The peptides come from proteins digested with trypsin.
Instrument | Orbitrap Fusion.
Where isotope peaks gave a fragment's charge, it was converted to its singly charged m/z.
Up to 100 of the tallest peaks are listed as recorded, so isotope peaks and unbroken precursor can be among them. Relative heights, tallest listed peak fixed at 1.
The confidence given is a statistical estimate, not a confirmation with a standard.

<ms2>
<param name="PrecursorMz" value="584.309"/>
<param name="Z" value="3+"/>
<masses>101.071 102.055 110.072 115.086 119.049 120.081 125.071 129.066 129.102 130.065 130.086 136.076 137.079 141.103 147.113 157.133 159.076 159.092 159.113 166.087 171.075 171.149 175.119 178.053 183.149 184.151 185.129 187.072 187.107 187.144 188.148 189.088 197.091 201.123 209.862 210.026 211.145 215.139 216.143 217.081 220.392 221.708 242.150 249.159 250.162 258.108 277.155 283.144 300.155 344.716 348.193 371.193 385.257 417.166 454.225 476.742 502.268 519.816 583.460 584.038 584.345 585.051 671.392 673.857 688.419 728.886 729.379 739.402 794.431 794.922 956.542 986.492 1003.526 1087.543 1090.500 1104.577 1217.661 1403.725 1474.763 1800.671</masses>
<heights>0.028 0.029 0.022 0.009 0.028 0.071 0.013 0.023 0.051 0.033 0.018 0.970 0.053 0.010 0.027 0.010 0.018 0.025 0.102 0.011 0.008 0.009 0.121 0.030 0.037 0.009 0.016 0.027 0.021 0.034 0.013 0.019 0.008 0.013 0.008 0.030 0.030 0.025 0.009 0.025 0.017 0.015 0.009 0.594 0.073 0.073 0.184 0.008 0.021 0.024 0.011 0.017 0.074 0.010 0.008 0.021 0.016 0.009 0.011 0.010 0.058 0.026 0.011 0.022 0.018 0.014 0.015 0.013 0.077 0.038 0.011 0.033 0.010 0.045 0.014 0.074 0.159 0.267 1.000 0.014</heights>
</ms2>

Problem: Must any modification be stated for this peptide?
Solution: No, nothing to report.

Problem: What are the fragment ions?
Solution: [(101.071, "int AG-28"), (102.055, "Imm-E"), (120.081, "Imm-F"), (129.066, "int AG"), (136.076, "Imm-Y"), (137.079, "Imm-Y isotope"), (157.133, "int LA-28"), (159.076, "int TG"), (175.119, "y(1)"), (183.149, "int PL-28"), (184.151, "int PL-28 isotope"), (185.129, "int LA"), (187.072, "int GE"), (187.144, "int LT-28"), (211.145, "int PL"), (215.139, "int LT"), (216.143, "int LT isotope"), (242.150, "int LAG"), (249.159, "a(2)"), (250.162, "a(2) isotope"), (258.108, "int AGE"), (277.155, "b(2)"), (300.155, "int GEL"), (344.716, "y(5)^2+"), (348.193, "b(3)"), (371.193, "int LAGE"), (385.257, "y(3)"), (502.268, "y(8)^2+"), (671.392, "y(5)-17"), (673.857, "y(11)^2+"), (688.419, "y(5)"), (728.886, "y(13)-18^2+"), (729.379, "y(13)-17^2+"), (794.431, "y(14)^2+"), (986.492, "y(8)-17"), (1003.526, "y(8)"), (1087.543, "y(9)-17"), (1104.577, "y(9)"), (1217.661, "y(10)"), (1403.725, "y(12)"), (1474.763, "y(13)")]

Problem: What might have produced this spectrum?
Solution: YLAGELTGEEFRPLR (prob. 99%)

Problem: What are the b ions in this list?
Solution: b2 and b3.

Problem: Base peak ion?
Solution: The peak at m/z 1474.763 is y(13): the last 13 residues (AGELTGEEFRPLR), charge 1+.